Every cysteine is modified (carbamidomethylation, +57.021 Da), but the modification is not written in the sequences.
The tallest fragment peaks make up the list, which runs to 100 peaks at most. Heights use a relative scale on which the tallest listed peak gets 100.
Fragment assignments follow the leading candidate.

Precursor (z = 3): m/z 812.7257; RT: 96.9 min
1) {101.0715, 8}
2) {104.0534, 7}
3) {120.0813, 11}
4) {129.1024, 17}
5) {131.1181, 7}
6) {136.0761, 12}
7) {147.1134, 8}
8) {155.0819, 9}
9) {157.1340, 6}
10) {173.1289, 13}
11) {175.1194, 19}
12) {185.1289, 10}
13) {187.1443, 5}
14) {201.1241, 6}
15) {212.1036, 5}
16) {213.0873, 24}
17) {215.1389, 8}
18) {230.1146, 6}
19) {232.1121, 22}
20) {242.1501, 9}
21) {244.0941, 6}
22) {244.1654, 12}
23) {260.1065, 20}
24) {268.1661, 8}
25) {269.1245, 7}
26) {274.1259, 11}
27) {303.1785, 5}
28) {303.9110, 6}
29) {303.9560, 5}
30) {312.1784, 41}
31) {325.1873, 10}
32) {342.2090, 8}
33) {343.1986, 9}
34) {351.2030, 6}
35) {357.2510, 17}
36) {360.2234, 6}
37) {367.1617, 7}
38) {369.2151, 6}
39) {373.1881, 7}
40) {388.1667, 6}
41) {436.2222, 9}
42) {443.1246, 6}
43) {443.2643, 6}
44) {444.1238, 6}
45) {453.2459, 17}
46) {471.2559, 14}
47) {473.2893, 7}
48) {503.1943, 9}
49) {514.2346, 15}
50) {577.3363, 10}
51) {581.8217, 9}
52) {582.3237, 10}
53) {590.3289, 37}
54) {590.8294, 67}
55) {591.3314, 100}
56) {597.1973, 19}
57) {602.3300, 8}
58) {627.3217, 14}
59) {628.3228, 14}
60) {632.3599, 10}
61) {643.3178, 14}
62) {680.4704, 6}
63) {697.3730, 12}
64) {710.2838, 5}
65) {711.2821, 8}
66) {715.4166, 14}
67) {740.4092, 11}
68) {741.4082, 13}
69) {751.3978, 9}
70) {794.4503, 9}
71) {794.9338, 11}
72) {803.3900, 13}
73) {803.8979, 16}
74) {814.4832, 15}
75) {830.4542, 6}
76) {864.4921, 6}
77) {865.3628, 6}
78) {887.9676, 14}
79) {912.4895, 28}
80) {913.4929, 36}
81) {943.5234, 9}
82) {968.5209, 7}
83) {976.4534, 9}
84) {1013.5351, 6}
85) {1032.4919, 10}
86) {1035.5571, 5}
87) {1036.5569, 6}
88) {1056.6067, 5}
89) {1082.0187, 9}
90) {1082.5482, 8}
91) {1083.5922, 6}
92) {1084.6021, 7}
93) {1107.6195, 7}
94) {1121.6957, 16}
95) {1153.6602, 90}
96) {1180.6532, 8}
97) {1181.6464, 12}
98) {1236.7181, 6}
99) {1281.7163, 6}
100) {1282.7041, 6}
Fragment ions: 147.1134 y1 +K, 244.1654 y2 +P, 1032.4919 y18^2+, 1082.0187 y19^2+ +V, 274.1259 b2 +LC, 373.1881 b3 +V, 129.1024 y1-H2O, 628.3228 b11-H2O^2+, 120.0813 immonium F
Proposed peptide: LCVIAECGELKEGDDWGIFPK
Match confidence: 60%
Competing matches: n/a
Measured neutral mass: 2435.155 Da
Apparently also in the isolation window: LAGTQPLEVLEAVQR (2+), giving 175.1194 y1, 185.1289 b2, 242.1501 b3, 303.1785 y2, 343.1986 b4, 471.2559 b5, 602.3300 y5, 814.4832 y7, 943.5234 y8, 1056.6067 y9, 1153.6602 y10, 1281.7163 y11

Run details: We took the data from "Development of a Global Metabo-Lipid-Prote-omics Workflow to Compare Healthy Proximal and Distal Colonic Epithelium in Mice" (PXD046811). Sample source (organism): Mus musculus. Sample details: genotype: wild type; health: healthy. Digestion was done with trypsin. For these measurements the instrument was Q Exactive HF-X and fragmentation was done by HCD.